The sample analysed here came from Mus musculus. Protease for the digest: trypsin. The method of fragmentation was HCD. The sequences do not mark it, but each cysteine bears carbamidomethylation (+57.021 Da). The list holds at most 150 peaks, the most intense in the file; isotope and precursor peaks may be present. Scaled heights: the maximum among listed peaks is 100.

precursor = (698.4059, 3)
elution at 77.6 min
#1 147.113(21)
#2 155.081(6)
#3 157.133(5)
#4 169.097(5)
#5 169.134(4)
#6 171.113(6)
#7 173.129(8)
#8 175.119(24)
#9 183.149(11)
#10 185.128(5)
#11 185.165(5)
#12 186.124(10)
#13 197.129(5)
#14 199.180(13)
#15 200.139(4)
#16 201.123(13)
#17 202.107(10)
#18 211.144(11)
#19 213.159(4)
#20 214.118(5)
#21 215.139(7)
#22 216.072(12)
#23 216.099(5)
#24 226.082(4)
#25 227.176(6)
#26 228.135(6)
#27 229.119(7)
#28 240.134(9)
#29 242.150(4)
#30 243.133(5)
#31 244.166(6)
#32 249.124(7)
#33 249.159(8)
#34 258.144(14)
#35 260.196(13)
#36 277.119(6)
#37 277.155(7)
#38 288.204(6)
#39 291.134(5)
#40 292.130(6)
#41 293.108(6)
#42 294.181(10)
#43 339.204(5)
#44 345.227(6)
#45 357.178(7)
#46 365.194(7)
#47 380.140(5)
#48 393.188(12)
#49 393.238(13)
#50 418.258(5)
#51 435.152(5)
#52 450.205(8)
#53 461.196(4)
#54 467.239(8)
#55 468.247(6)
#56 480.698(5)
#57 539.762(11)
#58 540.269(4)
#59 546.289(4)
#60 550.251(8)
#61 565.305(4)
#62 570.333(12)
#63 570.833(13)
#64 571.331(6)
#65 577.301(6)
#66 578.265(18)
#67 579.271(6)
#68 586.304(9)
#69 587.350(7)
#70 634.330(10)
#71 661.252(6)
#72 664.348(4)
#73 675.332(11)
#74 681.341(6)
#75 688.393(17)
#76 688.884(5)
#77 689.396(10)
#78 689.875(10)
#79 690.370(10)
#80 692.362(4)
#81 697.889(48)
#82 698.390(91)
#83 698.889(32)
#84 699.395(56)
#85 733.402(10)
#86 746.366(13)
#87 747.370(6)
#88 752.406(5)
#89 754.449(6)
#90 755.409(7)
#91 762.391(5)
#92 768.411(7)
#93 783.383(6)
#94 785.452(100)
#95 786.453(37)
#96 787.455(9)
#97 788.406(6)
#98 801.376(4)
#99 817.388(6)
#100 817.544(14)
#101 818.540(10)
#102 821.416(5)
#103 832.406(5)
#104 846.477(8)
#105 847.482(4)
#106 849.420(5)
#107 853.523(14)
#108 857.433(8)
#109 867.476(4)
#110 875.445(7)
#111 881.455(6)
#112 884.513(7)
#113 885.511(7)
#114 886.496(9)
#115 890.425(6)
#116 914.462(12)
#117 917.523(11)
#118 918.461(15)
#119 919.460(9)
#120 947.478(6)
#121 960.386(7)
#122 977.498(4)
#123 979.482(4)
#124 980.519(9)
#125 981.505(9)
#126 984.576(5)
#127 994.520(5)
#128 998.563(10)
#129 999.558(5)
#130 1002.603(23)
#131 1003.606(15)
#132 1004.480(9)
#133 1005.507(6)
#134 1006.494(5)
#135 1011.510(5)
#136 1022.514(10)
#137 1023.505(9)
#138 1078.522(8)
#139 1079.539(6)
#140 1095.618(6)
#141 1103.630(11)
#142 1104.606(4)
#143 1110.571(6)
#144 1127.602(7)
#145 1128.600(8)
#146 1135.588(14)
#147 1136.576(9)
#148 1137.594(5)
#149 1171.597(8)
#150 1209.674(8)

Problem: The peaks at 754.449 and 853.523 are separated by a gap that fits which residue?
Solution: The difference is 99.074, which corresponds to valine (V), residue mass 99.068.

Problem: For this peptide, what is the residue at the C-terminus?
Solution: Arginine, i.e. R.

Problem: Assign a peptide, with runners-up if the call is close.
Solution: SLKPGALSVIENVPTIEGLR, 99%

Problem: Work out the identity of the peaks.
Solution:
173.129: a2
175.119: y1
201.123: b2
229.119: y4-NH3^2
242.150: b5^2
288.204: y2
294.181: y5^2
339.204: internal-PGAL
345.227: y3
357.178: internal-IEN
418.258: b9-H2O^2
570.333: y5-NH3
571.331: y5-NH3+i
587.350: y5
688.393: y6
689.396: y6+i
754.449: b8
768.411: y7-NH3
785.452: y7
786.453: y7+i
787.455: y7+2i
853.523: b9
867.476: y8-NH3
884.513: y8
885.511: y8+i
998.563: y9
999.558: y9+i
1110.571: y10-NH3
1127.602: y10
1128.600: y10+i
1209.674: b12